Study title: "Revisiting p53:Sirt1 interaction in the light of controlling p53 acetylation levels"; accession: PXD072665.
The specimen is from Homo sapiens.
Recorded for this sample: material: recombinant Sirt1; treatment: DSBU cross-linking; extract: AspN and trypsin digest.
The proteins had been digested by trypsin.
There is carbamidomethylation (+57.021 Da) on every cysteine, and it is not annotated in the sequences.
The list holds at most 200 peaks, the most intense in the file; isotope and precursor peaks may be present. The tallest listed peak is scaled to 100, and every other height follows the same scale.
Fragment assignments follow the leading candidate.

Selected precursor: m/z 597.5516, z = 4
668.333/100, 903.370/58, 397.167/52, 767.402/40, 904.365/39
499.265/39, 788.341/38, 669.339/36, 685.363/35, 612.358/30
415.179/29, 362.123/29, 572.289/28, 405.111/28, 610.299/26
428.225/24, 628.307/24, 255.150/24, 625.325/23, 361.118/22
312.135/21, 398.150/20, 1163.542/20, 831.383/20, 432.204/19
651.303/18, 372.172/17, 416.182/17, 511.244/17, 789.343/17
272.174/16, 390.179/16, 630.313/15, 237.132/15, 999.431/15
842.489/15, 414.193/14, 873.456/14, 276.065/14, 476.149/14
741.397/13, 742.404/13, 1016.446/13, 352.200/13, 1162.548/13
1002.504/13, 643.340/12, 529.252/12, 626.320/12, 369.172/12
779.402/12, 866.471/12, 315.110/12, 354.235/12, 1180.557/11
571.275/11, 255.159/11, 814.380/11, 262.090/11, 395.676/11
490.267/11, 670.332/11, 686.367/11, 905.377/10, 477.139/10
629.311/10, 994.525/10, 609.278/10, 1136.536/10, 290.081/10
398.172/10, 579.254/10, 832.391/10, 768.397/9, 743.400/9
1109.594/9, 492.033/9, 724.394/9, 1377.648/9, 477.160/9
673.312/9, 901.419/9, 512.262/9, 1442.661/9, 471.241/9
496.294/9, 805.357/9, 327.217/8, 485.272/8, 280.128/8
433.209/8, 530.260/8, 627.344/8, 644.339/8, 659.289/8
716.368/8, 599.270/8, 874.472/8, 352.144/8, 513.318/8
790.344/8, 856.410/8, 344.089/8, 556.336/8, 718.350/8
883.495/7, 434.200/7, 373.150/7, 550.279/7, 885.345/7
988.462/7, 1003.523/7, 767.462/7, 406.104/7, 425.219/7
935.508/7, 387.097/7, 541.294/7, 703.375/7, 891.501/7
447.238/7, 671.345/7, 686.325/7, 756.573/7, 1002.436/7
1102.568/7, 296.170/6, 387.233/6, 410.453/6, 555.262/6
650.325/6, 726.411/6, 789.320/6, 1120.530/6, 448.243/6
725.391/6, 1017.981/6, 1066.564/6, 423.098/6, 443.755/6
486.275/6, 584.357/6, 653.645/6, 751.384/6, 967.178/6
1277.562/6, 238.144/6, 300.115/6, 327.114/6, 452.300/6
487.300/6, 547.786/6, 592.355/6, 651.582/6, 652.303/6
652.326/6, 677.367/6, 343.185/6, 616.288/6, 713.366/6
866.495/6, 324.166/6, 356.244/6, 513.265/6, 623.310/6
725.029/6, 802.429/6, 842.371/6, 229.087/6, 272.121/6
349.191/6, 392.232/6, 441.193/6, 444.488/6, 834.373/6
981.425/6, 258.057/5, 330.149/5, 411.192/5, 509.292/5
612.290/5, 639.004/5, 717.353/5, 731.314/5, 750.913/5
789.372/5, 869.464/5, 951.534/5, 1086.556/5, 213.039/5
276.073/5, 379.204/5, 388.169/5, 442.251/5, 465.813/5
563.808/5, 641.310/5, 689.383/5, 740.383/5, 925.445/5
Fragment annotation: y2+ +PR (272.174) | y3+ +C (432.204) | y5+ +PR (685.363) | y5++ (343.185) | y7+ +VV (883.495) | y7++ (442.251) | y13++ (779.402) | y18+++ (725.029) | b9+ (1002.436) | y2-NH3+ (255.150) | y3-H2O+ (414.193) | y3-NH3+ (415.179) | y4-NH3+ (571.275) | y5-NH3+ (668.333) | y6-NH3+ (767.402) | y7-NH3+ (866.471) | y8-NH3+ (994.525) | internal AVR (327.217) | internal CEA (361.118) | internal DCE-H2O (387.097) | internal FNQ (390.179) | internal DCE (405.111) | internal VRGD (428.225) | internal GDIF (433.209) | internal VVPR (452.300) | internal DCEA (476.149) | internal PRCP (511.244) | internal VPRC (513.265) | y3-NH3+ M+1 (416.182) | y5-NH3+ M+1 (669.339) | y5+ M+1 (686.367)
Candidate peptides:
1. VDCEAVRGDIFNQVVPRCPR | very likely
Formula: C100H163N33O31S2; Precursor error: +5.8 ppm; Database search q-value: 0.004; From protein: NAD-dependent protein deacetylase sirtuin-1 (SIRT1, Q96EB6); Position in protein: 378-397